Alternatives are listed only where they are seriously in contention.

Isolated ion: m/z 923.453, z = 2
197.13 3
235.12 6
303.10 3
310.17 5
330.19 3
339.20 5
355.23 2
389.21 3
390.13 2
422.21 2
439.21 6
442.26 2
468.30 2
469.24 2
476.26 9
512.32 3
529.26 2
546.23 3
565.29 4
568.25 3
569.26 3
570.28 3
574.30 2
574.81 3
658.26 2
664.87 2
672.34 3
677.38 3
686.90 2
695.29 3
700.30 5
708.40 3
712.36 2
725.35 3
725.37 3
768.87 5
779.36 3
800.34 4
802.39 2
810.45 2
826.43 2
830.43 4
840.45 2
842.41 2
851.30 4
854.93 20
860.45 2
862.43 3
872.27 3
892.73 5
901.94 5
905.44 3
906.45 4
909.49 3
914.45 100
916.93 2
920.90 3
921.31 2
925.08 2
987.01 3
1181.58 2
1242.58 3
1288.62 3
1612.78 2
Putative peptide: HPLQSLADAITMEEYK
Estimated confidence: 99%
Chemical formula: C81H128N20O27S
Monoisotopic mass: 1844.8978 Da
Share of listed intensity explained: 58%
Observed mass: 1844.891 Da
Residues whose order the peaks leave open: L3-Q4, S5-D8, A9-I10, Y15-K16
Peaks accounted for: 914.45 = p-H2O^2 | 854.93 = y15^2 | 476.26 = b4 | 439.21 = y3 | 235.12 = b2 | 768.87 = b14^2 | 339.20 = int(PLQ) | 310.17 = y2 | 800.34 = y6 | 565.29 = b11-H2O^2 | 330.19 = b3-H2O | 862.43 = b8 | 568.25 = y4 | 574.81 = b11^2+i | 442.26 = int(LQSL) | 574.30 = b11^2 | 390.13 = int(MEE)

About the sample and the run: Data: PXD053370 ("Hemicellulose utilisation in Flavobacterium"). Source species: Flavobacterium sp. F52. Sample details: strain: DSM2064 (UW101); material: whole cells; medium: minimal A medium with xyloglucan. The protein sample was treated with trypsin for digestion. For these measurements the instrument was Orbitrap Fusion.